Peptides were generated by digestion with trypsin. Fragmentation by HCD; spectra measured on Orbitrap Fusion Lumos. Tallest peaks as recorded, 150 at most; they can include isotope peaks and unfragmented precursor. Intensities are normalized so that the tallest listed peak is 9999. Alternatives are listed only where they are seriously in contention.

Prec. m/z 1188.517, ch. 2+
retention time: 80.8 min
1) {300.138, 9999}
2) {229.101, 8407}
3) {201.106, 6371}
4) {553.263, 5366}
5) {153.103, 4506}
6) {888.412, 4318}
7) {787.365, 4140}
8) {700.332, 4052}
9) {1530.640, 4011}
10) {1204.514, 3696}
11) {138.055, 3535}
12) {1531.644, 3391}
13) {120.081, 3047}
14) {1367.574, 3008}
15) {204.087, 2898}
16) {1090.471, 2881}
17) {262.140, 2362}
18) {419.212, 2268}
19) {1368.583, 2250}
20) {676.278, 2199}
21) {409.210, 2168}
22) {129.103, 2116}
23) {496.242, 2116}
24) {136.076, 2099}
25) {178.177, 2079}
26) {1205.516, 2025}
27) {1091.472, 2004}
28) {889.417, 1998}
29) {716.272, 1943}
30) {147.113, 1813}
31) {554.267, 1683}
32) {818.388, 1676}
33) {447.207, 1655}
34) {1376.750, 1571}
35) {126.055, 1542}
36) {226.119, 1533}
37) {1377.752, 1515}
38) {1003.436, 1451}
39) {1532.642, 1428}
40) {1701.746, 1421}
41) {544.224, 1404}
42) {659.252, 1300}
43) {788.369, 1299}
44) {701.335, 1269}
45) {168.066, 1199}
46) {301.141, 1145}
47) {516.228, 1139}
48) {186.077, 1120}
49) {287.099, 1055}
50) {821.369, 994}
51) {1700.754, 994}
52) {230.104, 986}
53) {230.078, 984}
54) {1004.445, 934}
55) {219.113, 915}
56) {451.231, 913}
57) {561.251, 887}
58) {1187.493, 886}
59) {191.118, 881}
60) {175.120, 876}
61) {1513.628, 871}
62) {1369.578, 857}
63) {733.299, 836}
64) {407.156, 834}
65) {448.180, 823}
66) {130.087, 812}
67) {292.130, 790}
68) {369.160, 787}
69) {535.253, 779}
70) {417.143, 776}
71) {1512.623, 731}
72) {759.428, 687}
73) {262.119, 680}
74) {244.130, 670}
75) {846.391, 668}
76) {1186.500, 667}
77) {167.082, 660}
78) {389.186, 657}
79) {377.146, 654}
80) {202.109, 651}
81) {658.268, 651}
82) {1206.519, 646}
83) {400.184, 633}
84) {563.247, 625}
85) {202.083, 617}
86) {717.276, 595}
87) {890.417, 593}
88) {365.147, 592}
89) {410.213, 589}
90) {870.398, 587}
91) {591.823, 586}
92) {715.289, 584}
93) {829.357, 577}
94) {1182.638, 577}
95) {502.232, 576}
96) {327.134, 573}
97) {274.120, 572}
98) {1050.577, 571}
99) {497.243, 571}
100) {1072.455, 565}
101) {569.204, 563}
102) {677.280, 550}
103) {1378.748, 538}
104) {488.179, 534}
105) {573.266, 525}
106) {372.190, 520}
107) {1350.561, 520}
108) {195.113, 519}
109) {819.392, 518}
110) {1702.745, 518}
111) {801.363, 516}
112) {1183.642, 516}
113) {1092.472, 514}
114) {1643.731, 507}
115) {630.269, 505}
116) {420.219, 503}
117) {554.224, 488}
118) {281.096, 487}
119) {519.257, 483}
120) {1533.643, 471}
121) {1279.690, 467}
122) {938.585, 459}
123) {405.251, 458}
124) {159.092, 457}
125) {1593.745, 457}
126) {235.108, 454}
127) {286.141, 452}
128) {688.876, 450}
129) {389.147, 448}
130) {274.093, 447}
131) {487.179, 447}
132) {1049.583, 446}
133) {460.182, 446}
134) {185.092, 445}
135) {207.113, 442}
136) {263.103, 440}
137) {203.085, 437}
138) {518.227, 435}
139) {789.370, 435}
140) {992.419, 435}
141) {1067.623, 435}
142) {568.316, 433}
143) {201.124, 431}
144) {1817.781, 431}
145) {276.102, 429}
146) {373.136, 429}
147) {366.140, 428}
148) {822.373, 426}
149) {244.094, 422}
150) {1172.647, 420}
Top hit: PMAFNDGIYYNSDTSFGSFDK
Confidence in the match: 0.99
Elemental formula: C107H146N24O36S
Calculated monoisotopic mass: 2375.0052 Da
Explained intensity: 75%
Bonds covered: 19 of 20
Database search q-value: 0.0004
Labelled peaks: y(1) (147.113); y(2) (262.140); y(3) (409.210); y(4) (496.242); y(5) (553.263); y(6) (700.332); y(7) (787.365); y(8) (888.412); y(9) (1003.436); y(10) (1090.471); y(11) (1204.514); y(12) (1367.574); y(13) (1530.640); y(14) (1643.731); y(15) (1700.754); b(2) (229.101); b(3) (300.138); b(4) (447.207); b(5) (561.251); b(6) (676.278); b(7) (733.299); b(8) (846.391); y(1)-H2O (129.103); y(1)-NH3 (130.087); y(2)-H2O (244.130); y(5)-H2O (535.253); y(8)-H2O (870.398); y(10)-H2O (1072.455); y(11)-H2O (1186.500); y(12)-NH3 (1350.561); y(13)-H2O (1512.623); y(13)-NH3 (1513.628); b(5)-NH3 (544.224); b(6)-H2O (658.268); b(6)-NH3 (659.252); b(7)-H2O (715.289); b(7)-NH3 (716.272); b(8)-NH3 (829.357); b(9)-NH3 (992.419); a(2) (201.106); a(4) (419.212); a(8) (818.388); internal AF-CO (191.118); internal NS (202.083); internal MA (203.085); internal SF-CO (207.113); internal AF (219.113); internal ND (230.078); internal SF (235.108); internal FN (262.119); internal FD (263.103); internal SFG-H2O (274.120); internal DGI (286.141); internal NDG (287.099); internal SFG (292.130); internal YY (327.134); internal YNS (365.147); internal FND (377.146); internal NDGI (400.184); internal GSFD (407.156); internal AFND (448.180); internal GIYY (497.243); imm F (120.081); imm Y (136.076); a(2) M+1 (202.109); b(2) M+1 (230.104); b(3) M+1 (301.141); y(3) M+1 (410.213); a(4) M+1 (420.219); y(5) M+1 (554.267); b(6) M+1 (677.280); y(6) M+1 (701.335); b(7)-NH3 M+1 (717.276); y(7) M+1 (788.369); y(7) M+2 (789.370); a(8) M+1 (819.392); y(8) M+1 (889.417); y(8) M+2 (890.417); y(9) M+1 (1004.445); y(10) M+1 (1091.472); y(10) M+2 (1092.472); y(11)-H2O M+1 (1187.493); y(11) M+1 (1205.516); y(11) M+2 (1206.519); y(12) M+1 (1368.583); y(12) M+2 (1369.578); y(13) M+1 (1531.644); y(13) M+2 (1532.642); y(13) M+3 (1533.643); y(15) M+1 (1701.746); y(15) M+2 (1702.745)